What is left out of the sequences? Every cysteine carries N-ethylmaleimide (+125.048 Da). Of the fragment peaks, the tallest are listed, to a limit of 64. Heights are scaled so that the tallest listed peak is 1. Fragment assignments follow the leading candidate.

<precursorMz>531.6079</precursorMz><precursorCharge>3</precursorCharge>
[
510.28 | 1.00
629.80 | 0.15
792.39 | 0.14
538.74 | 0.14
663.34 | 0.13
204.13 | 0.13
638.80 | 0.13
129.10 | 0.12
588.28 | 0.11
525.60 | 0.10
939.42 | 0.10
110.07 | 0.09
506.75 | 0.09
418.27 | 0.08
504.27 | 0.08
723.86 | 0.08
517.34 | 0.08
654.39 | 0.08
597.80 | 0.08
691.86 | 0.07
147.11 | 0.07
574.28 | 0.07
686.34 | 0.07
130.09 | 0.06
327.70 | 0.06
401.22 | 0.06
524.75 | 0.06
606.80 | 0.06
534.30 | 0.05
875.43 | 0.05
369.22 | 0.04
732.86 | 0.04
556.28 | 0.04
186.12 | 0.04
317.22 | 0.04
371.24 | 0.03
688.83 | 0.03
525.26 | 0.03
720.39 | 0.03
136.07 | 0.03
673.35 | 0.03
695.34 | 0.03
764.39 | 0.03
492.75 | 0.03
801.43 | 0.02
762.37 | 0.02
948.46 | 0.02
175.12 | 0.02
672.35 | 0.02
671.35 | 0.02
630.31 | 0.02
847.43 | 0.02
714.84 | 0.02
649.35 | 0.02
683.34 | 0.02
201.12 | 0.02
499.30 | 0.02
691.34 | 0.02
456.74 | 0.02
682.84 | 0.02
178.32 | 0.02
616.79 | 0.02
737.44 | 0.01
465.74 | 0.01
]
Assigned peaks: 147.11 [y1] | 204.13 [y2] | 317.22 [y3] | 418.27 [y4] | 517.34 [y5] | 654.39 [y6] | 327.70 [y6 2+] | 801.43 [y7] | 401.22 [y7 2+] | 465.74 [y8 2+] | 371.24 [b3] | 186.12 [b3 2+] | 534.30 [b4] | 663.34 [b5] | 792.39 [b6] | 939.42 [b7] | 538.74 [b8 2+] | 588.28 [b9 2+] | 638.80 [b10 2+] | 695.34 [b11 2+] | 723.86 [b12 2+] | 129.10 [y1-H2O] | 130.09 [y1-NH3] | 201.12 [y4-NH3 2+] | 369.22 [y7-CH4SO 2+] | 456.74 [y8-H2O 2+] | 875.43 [b7-CH4SO] | 629.80 [b10-H2O 2+] | 686.34 [b11-H2O 2+] | 714.84 [b12-H2O 2+] | 764.39 [a6] | 510.28 [prec-CH4SO 3+] | 525.60 [prec-H2O 3+] | 110.07 [Imm-H] | 136.07 [Imm-Y]
First choice: RITYEEM[+15.9949]HVTIGK
Certainty: 99%
Modifications: oxidation on M7
Calculated mass: 1591.8028 Da
Error: -0.6 ppm
Explained intensity: 77%
Bonds covered: 10 of 12
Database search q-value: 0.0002
Observed mass: 1591.802 Da
Order taken from the database: R1-T3

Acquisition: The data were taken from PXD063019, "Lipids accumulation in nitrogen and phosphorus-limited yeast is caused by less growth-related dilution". Species in the dataset: Yarrowia lipolytica and Rhodotorula toruloides. Sample conditions: strain: IFO0880; material: cells; method: label-free data-dependent acquisition, Orbitrap Fusion Lumos. The enzyme used for digestion was trypsin. Fragmentation: HCD.